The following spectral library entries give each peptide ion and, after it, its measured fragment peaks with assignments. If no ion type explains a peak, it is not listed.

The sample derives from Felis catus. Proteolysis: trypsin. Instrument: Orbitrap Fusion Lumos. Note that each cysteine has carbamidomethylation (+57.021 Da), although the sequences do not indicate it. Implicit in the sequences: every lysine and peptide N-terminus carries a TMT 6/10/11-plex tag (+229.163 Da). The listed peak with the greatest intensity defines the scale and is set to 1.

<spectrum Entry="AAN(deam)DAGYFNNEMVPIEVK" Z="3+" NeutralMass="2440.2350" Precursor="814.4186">
<mz>893.418 604.386 376.275 475.343 730.356 183.149 120.080 1040.485 602.298 230.170 487.271 136.075 865.424 673.334 717.469 913.589 1154.530 211.144 407.765 340.186 358.135 372.244 262.118 301.207 229.093 1044.630 244.093 1398.619 505.203 226.081 1012.490 586.374 1397.617 796.509 376.161 875.408 439.253 104.053 712.345 1528.642 216.097 1268.568 1380.601 273.212 102.055 645.338 201.098 375.133</mz>
<intensity>1.000 0.668 0.645 0.554 0.552 0.359 0.358 0.358 0.347 0.338 0.332 0.312 0.203 0.200 0.185 0.181 0.166 0.164 0.139 0.138 0.138 0.133 0.115 0.111 0.111 0.107 0.104 0.094 0.093 0.091 0.083 0.076 0.073 0.068 0.062 0.059 0.057 0.049 0.049 0.048 0.046 0.045 0.043 0.042 0.039 0.038 0.029 0.028</intensity>
<ion>"b7" "y3" "y1" "y2" "b6" "int PI-CO" "F immonium" "b8" "b4" "intact tag" "b3" "Y immonium" "a7" "b5" "y4" "y6" "b9" "int PI" "y5++" "int PIE" "int NNE" "b2" "int FN" "b1" "int NN" "y7" "int NE" "b11 isotope" "int FNNE" "int NE-H2O" "a8" "y3-H2O" "b11" "y5-H2O" "int FNN" "b7-H2O" "int VPIE" "M immonium" "b6-H2O" "b12" "int NE-CO" "b10" "b11-NH3" "a1" "E immonium" "a5" "int NN-CO" "int NEM"</ion>
</spectrum>
Certainty: near certain, 99%

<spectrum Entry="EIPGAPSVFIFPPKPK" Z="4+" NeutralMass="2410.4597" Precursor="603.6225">
<mz>376.275 512.849 230.170 697.408 586.381 120.080 504.333 464.323 472.296 473.328 626.369 863.477 881.487 716.459 980.554 284.160 1024.687 927.644 642.930 359.211</mz>
<intensity>1.000 0.735 0.595 0.381 0.334 0.219 0.166 0.158 0.140 0.134 0.133 0.124 0.079 0.075 0.071 0.069 0.069 0.051 0.046 0.045</intensity>
<ion>"y1" "y5++" "intact tag" "b5" "y6++" "F immonium" "y5-NH3++" "y4++" "b2" "y2" "b4" "b7-H2O" "b7" "y8++" "b8" "int PSV" "y5" "y4" "y7++" "b1"</ion>
</spectrum>
Certainty: near certain, 99%